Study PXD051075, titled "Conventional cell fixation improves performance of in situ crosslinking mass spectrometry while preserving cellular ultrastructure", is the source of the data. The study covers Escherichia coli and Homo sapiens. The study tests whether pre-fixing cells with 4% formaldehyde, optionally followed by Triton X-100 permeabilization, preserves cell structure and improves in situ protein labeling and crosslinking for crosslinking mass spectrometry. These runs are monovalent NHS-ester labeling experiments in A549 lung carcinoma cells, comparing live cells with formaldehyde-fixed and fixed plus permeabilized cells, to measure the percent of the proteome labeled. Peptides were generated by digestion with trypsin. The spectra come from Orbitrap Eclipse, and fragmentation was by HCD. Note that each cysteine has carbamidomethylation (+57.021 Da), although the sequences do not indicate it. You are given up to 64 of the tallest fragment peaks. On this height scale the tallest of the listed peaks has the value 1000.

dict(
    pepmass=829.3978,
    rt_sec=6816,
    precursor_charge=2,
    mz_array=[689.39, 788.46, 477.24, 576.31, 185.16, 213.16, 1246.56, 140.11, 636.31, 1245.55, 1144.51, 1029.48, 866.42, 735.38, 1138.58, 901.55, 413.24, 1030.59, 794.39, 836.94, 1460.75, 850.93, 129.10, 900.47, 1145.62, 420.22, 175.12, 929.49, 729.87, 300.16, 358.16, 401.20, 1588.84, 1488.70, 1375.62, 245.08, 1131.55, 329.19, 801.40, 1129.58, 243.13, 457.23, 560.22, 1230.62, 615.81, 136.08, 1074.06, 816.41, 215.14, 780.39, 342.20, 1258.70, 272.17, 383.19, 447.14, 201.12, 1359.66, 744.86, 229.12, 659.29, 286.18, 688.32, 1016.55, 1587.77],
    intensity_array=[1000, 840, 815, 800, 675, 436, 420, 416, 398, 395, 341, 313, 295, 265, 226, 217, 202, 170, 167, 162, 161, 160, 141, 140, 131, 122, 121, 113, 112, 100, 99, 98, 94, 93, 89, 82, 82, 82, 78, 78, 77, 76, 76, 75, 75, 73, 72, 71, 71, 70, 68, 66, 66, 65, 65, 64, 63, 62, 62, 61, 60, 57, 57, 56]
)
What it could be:
1) IDK[+56.0262]TDYMVGSYGPR, 90%
Cleavages seen: 10 of 13
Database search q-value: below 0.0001
Protein match: Rho GDP-dissociation inhibitor 1 (ARHGDIA, P52565)
Position in protein: 139-152
Measured neutral mass: 1656.781 Da
Order not fixed by the main ion series: I1-D2, G9-Y11
Assignments: y11 isotope (1246.56), y6 (636.31), y11 (1245.55), y10 (1144.51), y9 (1029.48), y8 (866.42), y7 (735.38), b3 (413.24), y1 (175.12), int. DK[+56.0262]T (401.20), y3 (329.19), imm Y (136.08), y2 (272.17), int. DK[+56.0262]T-H2O (383.19), a2 (201.12), b2 (229.12)